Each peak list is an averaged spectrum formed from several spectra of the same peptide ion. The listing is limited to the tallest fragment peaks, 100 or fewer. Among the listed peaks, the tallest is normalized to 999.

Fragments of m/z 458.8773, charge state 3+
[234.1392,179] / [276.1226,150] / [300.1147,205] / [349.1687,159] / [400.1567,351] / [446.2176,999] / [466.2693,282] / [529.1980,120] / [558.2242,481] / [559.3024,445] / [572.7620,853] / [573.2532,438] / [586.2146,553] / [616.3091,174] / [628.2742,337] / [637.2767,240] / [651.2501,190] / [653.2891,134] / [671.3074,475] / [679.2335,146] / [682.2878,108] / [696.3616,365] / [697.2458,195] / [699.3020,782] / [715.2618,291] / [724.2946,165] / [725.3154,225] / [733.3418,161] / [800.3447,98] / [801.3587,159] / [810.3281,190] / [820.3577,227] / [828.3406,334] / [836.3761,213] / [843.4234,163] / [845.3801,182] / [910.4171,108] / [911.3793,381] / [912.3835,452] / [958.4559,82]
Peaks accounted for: 234.1392 (y_2); 300.1147 (int. PDS); 349.1687 (y_3); 400.1567 (int. DFH); 446.2176 (y_4); 529.1980 (int. EDFH); 559.3024 (y_5); 572.7620 (y_10++); 628.2742 (y_11-H2O++); 637.2767 (y_11++); 651.2501 (a_6); 679.2335 (b_6); 696.3616 (y_6); 843.4234 (y_7); 911.3793 (b_8-H2O); 958.4559 (y_8)
Candidate peptides:
- TEGEDFHLPDSK (99%)
Modified residues: none

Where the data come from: Sample organism: Zea mays. The technique used to fragment the peptides was CID.